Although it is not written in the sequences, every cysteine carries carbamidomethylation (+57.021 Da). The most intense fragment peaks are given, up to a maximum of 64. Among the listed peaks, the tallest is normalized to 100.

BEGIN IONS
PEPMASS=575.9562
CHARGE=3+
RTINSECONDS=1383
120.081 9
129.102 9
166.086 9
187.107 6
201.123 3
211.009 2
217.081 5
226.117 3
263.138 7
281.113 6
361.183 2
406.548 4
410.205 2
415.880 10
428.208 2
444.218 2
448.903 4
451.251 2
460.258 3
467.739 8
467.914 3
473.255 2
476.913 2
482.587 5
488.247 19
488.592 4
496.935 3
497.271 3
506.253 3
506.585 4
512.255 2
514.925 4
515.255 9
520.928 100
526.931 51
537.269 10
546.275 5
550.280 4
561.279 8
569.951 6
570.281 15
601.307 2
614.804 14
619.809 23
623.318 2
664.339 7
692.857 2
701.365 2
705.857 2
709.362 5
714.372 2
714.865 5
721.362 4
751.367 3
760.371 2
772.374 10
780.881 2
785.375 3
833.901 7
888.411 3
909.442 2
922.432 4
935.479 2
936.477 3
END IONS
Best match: RTTETRRSQEVTDF
Confidence: 90%
Elemental formula: C70H116N24O27 | Calculated monoisotopic mass: 1724.8442 Da | Precursor mass error: +1.5 ppm | Protein's organism: Homo sapiens | Precursor neutral mass: 1724.847 Da | Stretches of unproven order: T2-E4, T5-R7, S8-E10, V11-T12
Marked peaks:
ion	m/z
y10++	619.809
b4	488.247
parent-NH3+++	570.281
b10-NH3++	614.804
b13-NH3++	772.374
imm. F	120.081
y1	166.086
b11-NH3++	664.339
y2	281.113
parent-H2O+++	569.951
b12-NH3++	714.865
b9-NH3++	550.280
y13++	785.375
b13++	780.881
b12-H2O++	714.372
b7++	451.251
b10++	623.318

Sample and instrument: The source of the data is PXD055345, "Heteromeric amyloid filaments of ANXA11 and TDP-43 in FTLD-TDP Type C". Material from Homo sapiens was analysed. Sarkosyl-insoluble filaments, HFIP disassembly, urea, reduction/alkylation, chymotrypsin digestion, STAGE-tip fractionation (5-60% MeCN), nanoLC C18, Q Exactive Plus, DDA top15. The sample: material: prefrontal cortex, sarkosyl-insoluble filament extract; clinical group: FTLD-TDP type C; extract: sarkosyl-insoluble, chymotrypsin digest; fraction: 1. Protease for the digest: chymotrypsin. Fragmentation by HCD; spectra measured on Q Exactive Plus.